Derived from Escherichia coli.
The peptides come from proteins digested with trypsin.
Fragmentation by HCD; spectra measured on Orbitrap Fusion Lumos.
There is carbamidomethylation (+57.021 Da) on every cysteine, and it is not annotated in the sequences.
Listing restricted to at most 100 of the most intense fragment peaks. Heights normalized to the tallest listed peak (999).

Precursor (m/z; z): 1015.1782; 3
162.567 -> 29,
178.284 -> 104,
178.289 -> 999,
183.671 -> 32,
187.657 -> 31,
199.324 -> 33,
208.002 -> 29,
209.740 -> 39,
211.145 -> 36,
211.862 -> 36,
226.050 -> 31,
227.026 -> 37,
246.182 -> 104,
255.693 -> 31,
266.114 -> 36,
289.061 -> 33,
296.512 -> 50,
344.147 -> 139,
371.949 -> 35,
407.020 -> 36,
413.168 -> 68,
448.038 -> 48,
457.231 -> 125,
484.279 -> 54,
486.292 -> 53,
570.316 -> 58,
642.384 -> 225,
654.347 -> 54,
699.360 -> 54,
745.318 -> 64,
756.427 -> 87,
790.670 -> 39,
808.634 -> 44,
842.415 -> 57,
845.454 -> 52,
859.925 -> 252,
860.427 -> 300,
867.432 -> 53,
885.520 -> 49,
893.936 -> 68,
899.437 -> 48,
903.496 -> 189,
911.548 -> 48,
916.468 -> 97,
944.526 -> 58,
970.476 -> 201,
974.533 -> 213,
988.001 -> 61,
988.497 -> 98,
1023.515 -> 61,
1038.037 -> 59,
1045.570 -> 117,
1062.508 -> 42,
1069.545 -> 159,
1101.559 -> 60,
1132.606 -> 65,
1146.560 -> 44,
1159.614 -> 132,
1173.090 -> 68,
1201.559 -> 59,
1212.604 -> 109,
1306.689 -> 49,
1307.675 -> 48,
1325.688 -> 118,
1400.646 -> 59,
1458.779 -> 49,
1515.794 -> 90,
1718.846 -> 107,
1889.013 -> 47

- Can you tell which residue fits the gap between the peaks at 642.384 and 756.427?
  That is a gap of 114.043, so it matches asparagine (N) (residue mass 114.043).

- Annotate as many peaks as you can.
  860.43 (y16^2 13C), 859.93 (y16^2), 642.38 (y6), 974.53 (y9), 970.48 (b9), 903.50 (y8), 1069.55 (b10), 344.15 (b3), 1159.61 (y11), 457.23 (b4), 1325.69 (b12), 1045.57 (y10), 1212.60 (b11), 1718.85 (y16), 246.18 (y2), 988.50 (y18^2 13C), 916.47 (y17^2), 756.43 (y7), 1173.09 (y22^2), 413.17 (PEGE internal), 988.00 (y18^2), 1101.56 (y21^2), 570.32 (b5), 842.42 (b7), 699.36 (b6), 1306.69 (y12), 899.44 (b8), 1307.68 (b12-18), 211.15 (LP internal)

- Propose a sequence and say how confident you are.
  1) DDLLLEE[Methyl]GAVE[Methyl]LPEGEFNAAFNPEAVVK (confidence 90%)

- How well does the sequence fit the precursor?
  theoretical_mz=1015.1764; error=+1.8 ppm.

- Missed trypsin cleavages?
  Missed cleavages: none.

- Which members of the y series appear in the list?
  y2, y6, y7, y8, y9, y10, y11, y12, y16, y17, y18, y21 and y22.

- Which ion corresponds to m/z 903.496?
  The peak at m/z 903.496 is y8: the last 8 residues (FNPEAVVK), charge 1+.